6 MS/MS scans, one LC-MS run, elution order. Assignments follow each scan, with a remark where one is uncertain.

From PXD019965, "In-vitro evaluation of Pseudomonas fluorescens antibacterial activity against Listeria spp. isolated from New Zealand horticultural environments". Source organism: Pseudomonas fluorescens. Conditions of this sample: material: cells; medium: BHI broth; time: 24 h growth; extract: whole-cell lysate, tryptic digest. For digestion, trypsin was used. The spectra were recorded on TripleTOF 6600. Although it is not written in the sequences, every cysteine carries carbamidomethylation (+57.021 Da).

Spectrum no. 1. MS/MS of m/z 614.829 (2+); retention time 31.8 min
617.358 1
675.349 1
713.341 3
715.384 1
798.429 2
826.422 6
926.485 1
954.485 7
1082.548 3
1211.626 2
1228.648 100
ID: EGMRPAAIQQK
Certainty: 0.90
Could also be: -
Molecular formula: C51H89N17O16S
Share of listed intensity explained: 95%
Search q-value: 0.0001
Residues the ladder does not order: E1-A7
Assigned peaks: b7 713.341, a8 798.429, b8 826.422, a9 926.485, b9 954.485, b10 1082.548, prec 1228.648

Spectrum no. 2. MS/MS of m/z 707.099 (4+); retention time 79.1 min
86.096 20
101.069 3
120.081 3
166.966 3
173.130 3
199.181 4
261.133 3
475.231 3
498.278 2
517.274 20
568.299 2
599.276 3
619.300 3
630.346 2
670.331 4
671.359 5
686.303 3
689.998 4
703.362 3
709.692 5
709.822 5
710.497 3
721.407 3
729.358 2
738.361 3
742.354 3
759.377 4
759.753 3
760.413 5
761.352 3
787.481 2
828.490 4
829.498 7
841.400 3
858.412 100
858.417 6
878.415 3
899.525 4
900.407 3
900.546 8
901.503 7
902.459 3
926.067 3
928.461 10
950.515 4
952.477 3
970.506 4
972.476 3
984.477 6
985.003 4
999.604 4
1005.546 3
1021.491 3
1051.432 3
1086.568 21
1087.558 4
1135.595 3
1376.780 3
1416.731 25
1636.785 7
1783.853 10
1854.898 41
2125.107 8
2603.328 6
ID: YGHVNVAGTAKPYDYFAIPGQNEWK
Certainty: 0.90
Could also be: -
Molecular formula: C132H185N33O37
Share of listed intensity explained: 47%
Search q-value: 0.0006
Protein's organism: Pseudomonas fluorescens
Residues the ladder does not order: Y1-V6, A7-A10, K11-Y15, G20-K25
Assigned peaks: L/I immonium 86.096, F immonium 120.081, y15^3+ 619.300, b6 670.331, y6 761.352, y7-17 841.400, y7 858.412, y15^2+ 928.461, b10-18 952.477, b18^2+ 984.477, b15 1636.785, b16 1783.853, b17 1854.898

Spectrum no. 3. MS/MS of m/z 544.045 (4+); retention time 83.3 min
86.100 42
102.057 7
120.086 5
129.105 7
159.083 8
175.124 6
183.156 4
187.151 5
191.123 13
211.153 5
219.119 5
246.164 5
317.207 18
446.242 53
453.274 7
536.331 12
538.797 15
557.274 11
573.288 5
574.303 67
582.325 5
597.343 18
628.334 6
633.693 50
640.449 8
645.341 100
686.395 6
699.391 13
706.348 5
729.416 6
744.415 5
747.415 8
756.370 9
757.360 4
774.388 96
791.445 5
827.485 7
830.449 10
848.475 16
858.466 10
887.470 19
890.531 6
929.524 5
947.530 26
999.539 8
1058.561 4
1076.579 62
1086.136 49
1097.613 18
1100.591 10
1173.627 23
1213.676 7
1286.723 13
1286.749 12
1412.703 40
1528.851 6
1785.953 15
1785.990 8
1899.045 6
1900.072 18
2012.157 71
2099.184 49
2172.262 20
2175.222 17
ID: AFADKLTTVEPLIEAQEAAR
Certainty: 0.90
Could also be: -
Molecular formula: C96H157N25O32
Share of listed intensity explained: 53%
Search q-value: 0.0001
Protein's organism: Pseudomonas fluorescens
Residues the ladder does not order: A1-F2, A3-T7, T8-V9, E17-A19
Assigned peaks: L/I immonium 86.100, E immonium 102.057, y1 175.124, a2 191.123, b2 219.119, y4 446.242, internal EPLI 453.274, b10^2+ 538.797, y5-17 557.274, y5 574.303, y6 645.341, b7 747.415, y7-18 756.370, y7-17 757.360, y7 774.388, b15-18^2+ 791.445, b8-18 830.449, y8 887.470, b9-18 929.524, b9 947.530, b10-18 1058.561, b10 1076.579, y10 1097.613, b11 1173.627, b12 1286.723, b14 1528.851

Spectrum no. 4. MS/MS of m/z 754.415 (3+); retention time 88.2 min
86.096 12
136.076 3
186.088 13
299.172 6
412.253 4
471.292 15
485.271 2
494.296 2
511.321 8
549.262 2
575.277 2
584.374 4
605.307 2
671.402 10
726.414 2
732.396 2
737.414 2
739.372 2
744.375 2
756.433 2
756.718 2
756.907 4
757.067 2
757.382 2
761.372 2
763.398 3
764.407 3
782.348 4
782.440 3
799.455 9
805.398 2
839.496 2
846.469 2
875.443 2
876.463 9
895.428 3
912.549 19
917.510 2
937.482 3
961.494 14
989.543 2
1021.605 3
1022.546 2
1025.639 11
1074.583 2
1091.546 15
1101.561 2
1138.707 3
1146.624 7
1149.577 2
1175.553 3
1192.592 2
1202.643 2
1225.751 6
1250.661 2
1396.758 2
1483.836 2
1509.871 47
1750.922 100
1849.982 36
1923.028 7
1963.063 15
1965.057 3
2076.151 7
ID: ANILVPQEHLGNVITLCIEK
Certainty: 0.90
Could also be: -
Molecular formula: C100H169N27O30S
Share of listed intensity explained: 47%
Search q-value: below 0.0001
Protein's organism: Pseudomonas fluorescens
Residues the ladder does not order: A1-N2, P6-E8, H9-L10, G11-I14, T15-L16, C17-K20
Assigned peaks: L/I immonium 86.096, b2 186.088, b3 299.172, b4 412.253, b5-17 494.296, b5 511.321, y4 549.262, internal PQEHL 605.307, y6 763.398, y10 1146.624, y12 1396.758, y15 1750.922, y16 1849.982, y17 1963.063, y18 2076.151

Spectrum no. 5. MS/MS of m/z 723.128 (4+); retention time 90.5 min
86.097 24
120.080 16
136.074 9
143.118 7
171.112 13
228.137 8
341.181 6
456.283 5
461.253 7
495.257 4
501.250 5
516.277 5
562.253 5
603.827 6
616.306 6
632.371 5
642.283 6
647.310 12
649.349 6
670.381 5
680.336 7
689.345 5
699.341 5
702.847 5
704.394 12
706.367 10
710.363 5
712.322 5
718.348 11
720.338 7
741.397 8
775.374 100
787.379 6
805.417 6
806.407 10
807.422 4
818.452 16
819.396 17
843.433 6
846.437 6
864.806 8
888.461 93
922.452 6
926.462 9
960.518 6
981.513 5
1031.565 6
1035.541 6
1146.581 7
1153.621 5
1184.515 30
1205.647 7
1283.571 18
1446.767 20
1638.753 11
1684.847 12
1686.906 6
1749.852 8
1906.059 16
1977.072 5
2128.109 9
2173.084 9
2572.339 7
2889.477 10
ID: GIFM(+15.99)QLLAPTTVNPNEAQVSM(+15.99)QLARK
Certainty: 0.50
Could also be: -
Assigned peaks: L/I immonium 86.097, F immonium 120.080, a2 143.118, b2 171.112, b6-17 689.345, b6 706.367, b20 2128.109, y23 2572.339

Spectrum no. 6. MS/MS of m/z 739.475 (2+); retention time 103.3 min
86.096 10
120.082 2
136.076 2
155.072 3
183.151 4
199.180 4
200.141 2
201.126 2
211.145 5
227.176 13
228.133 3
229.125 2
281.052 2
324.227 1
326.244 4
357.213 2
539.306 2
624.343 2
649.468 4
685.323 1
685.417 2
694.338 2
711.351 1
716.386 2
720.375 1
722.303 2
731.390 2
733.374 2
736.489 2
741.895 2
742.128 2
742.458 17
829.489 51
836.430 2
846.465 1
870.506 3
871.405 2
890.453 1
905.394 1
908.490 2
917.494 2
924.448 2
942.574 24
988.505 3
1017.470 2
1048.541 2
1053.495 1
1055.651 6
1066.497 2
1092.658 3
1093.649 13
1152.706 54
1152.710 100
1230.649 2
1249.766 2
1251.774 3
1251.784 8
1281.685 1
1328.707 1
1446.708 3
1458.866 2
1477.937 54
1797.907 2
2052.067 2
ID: LLVPLLSGAQVVLR
Certainty: 0.90
Could also be: -
Molecular formula: C69H124N18O17
Share of listed intensity explained: 54%
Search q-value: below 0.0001
Residues the ladder does not order: G8-R14
Assigned peaks: L/I immonium 86.096, internal PL-28 183.151, a2 199.180, internal QV-28 200.141, internal PL 211.145, b2 227.176, internal QV 228.133, internal PLL 324.227, b3 326.244, b6 649.468, y7 742.458, y8 829.489, y9 942.574, y10 1055.651, y11 1152.710, y12 1251.774